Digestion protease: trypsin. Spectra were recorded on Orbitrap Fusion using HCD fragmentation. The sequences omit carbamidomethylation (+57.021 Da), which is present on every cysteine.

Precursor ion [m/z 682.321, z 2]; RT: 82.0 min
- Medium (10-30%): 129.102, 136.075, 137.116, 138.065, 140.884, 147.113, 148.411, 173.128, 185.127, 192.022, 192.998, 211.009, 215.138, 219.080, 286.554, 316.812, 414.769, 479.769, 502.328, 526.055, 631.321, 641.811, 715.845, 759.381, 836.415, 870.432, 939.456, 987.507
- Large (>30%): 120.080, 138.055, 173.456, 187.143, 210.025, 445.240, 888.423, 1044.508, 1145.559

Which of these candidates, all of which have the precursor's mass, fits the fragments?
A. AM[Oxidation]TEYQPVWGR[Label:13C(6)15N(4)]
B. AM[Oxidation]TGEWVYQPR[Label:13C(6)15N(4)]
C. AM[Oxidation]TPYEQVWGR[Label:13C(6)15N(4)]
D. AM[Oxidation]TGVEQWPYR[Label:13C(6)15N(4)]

Candidate D. Ion matches (b and y): 4 for A, 5 for B, 4 for C and 8 for D.

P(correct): 99%
Ion assignments:
mz,ion
185.127,y(1)
445.240,y(3)
631.321,y(4)
759.381,y(5)
888.423,y(6)
1044.508,y(8)
1145.559,y(9)
219.080,b(2)
136.075,Imm-Y